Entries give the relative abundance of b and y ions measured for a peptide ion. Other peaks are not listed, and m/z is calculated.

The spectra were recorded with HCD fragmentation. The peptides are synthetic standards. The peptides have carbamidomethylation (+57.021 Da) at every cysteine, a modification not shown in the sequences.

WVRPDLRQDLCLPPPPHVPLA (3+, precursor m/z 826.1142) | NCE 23
m/z 203.139 (42) [y(2)]
m/z 300.192 (999) [y(3)]
m/z 399.260 (106) [y(4)]
m/z 442.256 (9) [b(3)]
m/z 462.264 (5) [b(7)^2]
m/z 462.769 (5) [y(9)^2]
m/z 526.293 (10) [b(8)^2]
m/z 583.807 (82) [b(9)^2]
m/z 633.372 (13) [y(6)]
m/z 640.349 (27) [b(10)^2]
m/z 654.336 (166) [b(5)]
m/z 713.382 (21) [y(13)^2]
m/z 720.364 (44) [b(11)^2]
m/z 730.425 (15) [y(7)]
m/z 776.906 (234) [b(12)^2]
m/z 777.411 (196) [y(14)^2]
m/z 825.433 (36) [b(13)^2]
m/z 827.477 (24) [y(8)]
m/z 855.461 (5) [y(15)^2]
m/z 873.959 (46) [b(14)^2]
m/z 912.003 (67) [y(16)^2]
m/z 922.485 (50) [b(15)^2]
m/z 924.530 (46) [y(9)]
m/z 971.012 (15) [b(16)^2]
m/z 1018.043 (13) [y(18)^2]
m/z 1039.541 (203) [b(17)^2]
m/z 1089.075 (948) [b(18)^2]
m/z 1137.602 (5) [b(19)^2]
m/z 1166.607 (11) [b(9)]
m/z 1310.729 (11) [y(12)]
m/z 1439.721 (6) [b(11)]
m/z 1552.805 (7) [b(12)]
m/z 1553.814 (7) [y(14)]

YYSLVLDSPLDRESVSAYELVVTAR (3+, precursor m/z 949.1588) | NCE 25
m/z 175.119 (74) [y(1)]
m/z 246.156 (84) [y(2)]
m/z 327.134 (647) [b(2)]
m/z 347.204 (203) [y(3)]
m/z 414.166 (563) [b(3)]
m/z 446.272 (327) [y(4)]
m/z 475.769 (44) [y(8)^2]
m/z 527.250 (255) [b(4)]
m/z 545.341 (327) [y(5)]
m/z 604.338 (19) [y(11)^2]
m/z 626.318 (345) [b(5)]
m/z 647.854 (14) [y(12)^2]
m/z 658.425 (295) [y(6)]
m/z 739.403 (129) [b(6)]
m/z 776.388 (45) [b(13)^2]
m/z 787.467 (274) [y(7)]
m/z 790.426 (156) [y(14)^2]
m/z 819.904 (54) [b(14)^2]
m/z 847.939 (35) [y(15)^2]
m/z 854.429 (77) [b(7)]
m/z 869.438 (24) [b(15)^2]
m/z 912.954 (31) [b(16)^2]
m/z 941.461 (64) [b(8)]
m/z 948.473 (31) [b(17)^2]
m/z 950.531 (643) [y(8)]
m/z 953.007 (311) [y(17)^2]
m/z 996.523 (591) [y(18)^2]
m/z 1021.568 (168) [y(9)]
m/z 1030.005 (20) [b(18)^2]
m/z 1038.514 (22) [b(9)]
m/z 1054.037 (587) [y(19)^2]
m/z 1108.600 (327) [y(10)]
m/z 1110.579 (999) [y(20)^2]
m/z 1151.598 (78) [b(10)]
m/z 1160.113 (448) [y(21)^2]
m/z 1207.668 (52) [y(11)]
m/z 1216.655 (115) [y(22)^2]
m/z 1260.171 (359) [y(23)^2]
m/z 1294.700 (42) [y(12)]
m/z 1737.869 (18) [b(15)]

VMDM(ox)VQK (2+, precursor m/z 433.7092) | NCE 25
m/z 147.113 (586) [y(1)]
m/z 275.171 (100) [y(2)]
m/z 493.179 (120) [b(4)]
m/z 636.302 (729) [y(5)]
m/z 767.343 (999) [y(6)]

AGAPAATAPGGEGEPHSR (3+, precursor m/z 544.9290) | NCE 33
m/z 129.066 (131) [b(2)]
m/z 175.119 (87) [y(1)]
m/z 200.103 (88) [b(3)]
m/z 248.635 (212) [y(4)^2]
m/z 262.151 (45) [y(2)]
m/z 297.156 (105) [b(4)]
m/z 313.156 (31) [y(5)^2]
m/z 341.667 (32) [y(6)^2]
m/z 368.193 (75) [b(5)]
m/z 399.210 (39) [y(3)]
m/z 434.699 (36) [y(8)^2]
m/z 463.210 (29) [y(9)^2]
m/z 496.263 (438) [y(4)]
m/z 511.736 (999) [y(10)^2]
m/z 540.278 (19) [b(7)]
m/z 547.255 (221) [y(11)^2]
m/z 597.779 (54) [y(12)^2]
m/z 611.315 (20) [b(8)]
m/z 625.305 (49) [y(5)]
m/z 633.297 (78) [y(13)^2]
m/z 668.816 (58) [y(14)^2]
m/z 682.327 (172) [y(6)]
m/z 686.318 (25) [b(16)^2]
m/z 811.369 (40) [y(7)]
m/z 868.391 (54) [y(8)]
m/z 925.412 (123) [y(9)]
m/z 1022.465 (314) [y(10)]
m/z 1093.502 (36) [y(11)]

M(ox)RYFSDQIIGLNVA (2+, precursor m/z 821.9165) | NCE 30
m/z 189.123 (133) [y(2)]
m/z 303.166 (88) [y(3)]
m/z 472.700 (431) [b(7)^2]
m/z 473.272 (89) [y(5)]
m/z 529.242 (421) [b(8)^2]
m/z 585.784 (149) [b(9)^2]
m/z 614.295 (561) [b(10)^2]
m/z 670.837 (101) [b(11)^2]
m/z 727.858 (115) [b(12)^2]
m/z 777.393 (549) [b(13)^2]
m/z 816.334 (190) [b(6)]
m/z 944.393 (800) [b(7)]
m/z 1057.477 (999) [b(8)]
m/z 1170.561 (853) [b(9)]
m/z 1227.583 (563) [b(10)]
m/z 1340.667 (249) [b(11)]
m/z 1454.710 (98) [b(12)]

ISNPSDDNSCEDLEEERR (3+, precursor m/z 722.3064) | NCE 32
m/z 166.114 (28) [y(2)^2]
m/z 175.119 (77) [y(1)]
m/z 201.123 (93) [b(2)]
m/z 315.166 (32) [b(3)]
m/z 331.220 (50) [y(2)]
m/z 416.220 (56) [y(6)^2]
m/z 460.263 (23) [y(3)]
m/z 473.733 (27) [y(7)^2]
m/z 499.251 (31) [b(5)]
m/z 538.254 (24) [y(8)^2]
m/z 589.305 (19) [y(4)]
m/z 661.786 (72) [y(10)^2]
m/z 718.807 (267) [y(11)^2]
m/z 776.321 (233) [y(12)^2]
m/z 831.432 (112) [y(6)]
m/z 833.834 (193) [y(13)^2]
m/z 877.350 (279) [y(14)^2]
m/z 925.877 (999) [y(15)^2]
m/z 982.898 (147) [y(16)^2]
m/z 1026.414 (263) [y(17)^2]

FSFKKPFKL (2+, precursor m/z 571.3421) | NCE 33
m/z 132.102 (103) [y(1)]
m/z 235.108 (550) [b(2)]
m/z 260.197 (683) [y(2)]
m/z 380.758 (76) [y(6)^2]
m/z 382.176 (25) [b(3)]
m/z 407.265 (105) [y(3)]
m/z 454.292 (386) [y(7)^2]
m/z 497.808 (814) [y(8)^2]
m/z 504.318 (999) [y(4)]
m/z 505.795 (946) [b(8)^2]
m/z 510.271 (78) [b(4)]
m/z 632.413 (666) [y(5)]
m/z 638.366 (189) [b(5)]
m/z 735.419 (182) [b(6)]
m/z 760.508 (550) [y(6)]
m/z 882.487 (242) [b(7)]
m/z 907.576 (534) [y(7)]
m/z 994.608 (330) [y(8)]
m/z 1010.582 (26) [b(8)]